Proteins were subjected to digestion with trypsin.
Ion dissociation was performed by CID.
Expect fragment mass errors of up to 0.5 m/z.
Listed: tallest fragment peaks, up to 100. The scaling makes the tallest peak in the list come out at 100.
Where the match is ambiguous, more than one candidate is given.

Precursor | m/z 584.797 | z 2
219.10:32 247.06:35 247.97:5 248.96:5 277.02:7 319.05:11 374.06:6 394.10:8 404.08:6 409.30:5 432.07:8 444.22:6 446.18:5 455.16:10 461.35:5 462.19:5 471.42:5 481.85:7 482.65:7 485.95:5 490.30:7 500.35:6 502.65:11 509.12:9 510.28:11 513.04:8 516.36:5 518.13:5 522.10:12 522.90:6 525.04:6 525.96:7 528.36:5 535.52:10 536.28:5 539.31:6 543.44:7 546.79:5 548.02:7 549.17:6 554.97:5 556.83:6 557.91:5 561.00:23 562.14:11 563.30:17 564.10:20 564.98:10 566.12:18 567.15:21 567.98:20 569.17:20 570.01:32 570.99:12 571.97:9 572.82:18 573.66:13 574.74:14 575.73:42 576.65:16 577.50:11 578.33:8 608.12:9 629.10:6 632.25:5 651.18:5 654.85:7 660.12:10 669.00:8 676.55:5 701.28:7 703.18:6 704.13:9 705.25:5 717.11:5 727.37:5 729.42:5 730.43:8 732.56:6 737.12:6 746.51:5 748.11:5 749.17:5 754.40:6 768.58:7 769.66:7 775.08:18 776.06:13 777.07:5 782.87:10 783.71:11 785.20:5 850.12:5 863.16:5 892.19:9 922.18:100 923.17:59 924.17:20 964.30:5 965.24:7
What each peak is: 319.05 [y3] | 432.07 [y4] | 561.00 [y5] | 660.12 [y6] | 775.08 [y7] | 922.18 [y8] | 247.06 [b2] | 394.10 [b3] | 509.12 [b4] | 608.12 [b5] | 737.12 [b6] | 850.12 [b7] | 965.24 [b8] | 219.10 [a2] | 575.73 [p-H2O 2+] | 562.14 [y5 M+1] | 923.17 [y8 M+1]
Candidates:
1. VFFDVEIDGK: 0.99
Mods: none | Monoisotopic mass: 1167.5812 Da | Backbone bonds with an ion: 7 of 9 | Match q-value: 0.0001 | Order taken from the database: V1-F2, G9-K10